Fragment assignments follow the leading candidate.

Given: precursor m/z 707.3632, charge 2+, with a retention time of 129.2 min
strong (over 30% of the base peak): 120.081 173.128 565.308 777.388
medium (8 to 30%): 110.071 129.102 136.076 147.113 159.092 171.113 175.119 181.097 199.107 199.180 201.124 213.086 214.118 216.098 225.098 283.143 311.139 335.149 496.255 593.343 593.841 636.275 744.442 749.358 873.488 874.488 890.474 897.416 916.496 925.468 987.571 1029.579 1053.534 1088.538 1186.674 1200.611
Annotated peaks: Imm-F = 120.081, Imm-Y = 136.076, y1 = 175.119, b3 = 214.118, y4 = 565.308, y6 = 777.388, y7 = 890.474, y8 = 1053.534, y9 = 1200.611
Peptide candidates: {"GGVFYIPDYLNR": "99%"}
Modified residues: none
Calculated monoisotopic mass: 1412.7089 Da
Mass error: +2.1 ppm
Explained intensity: 38%
Bonds covered: 6 of 11
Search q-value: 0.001
Protein match: 5'-AMP-activated protein kinase catalytic subunit alpha-2 (Prkaa2, Q8BRK8)
Precursor neutral mass: 1412.712 Da

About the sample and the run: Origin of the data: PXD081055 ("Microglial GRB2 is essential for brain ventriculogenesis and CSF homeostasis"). The analysed material came from Mus musculus. Recorded for this sample: material: whole brain; genotype: wild type (Grb2 fl/fl control). Digest: trypsin. Recorded with HCD fragmentation (instrument: Q Exactive Plus).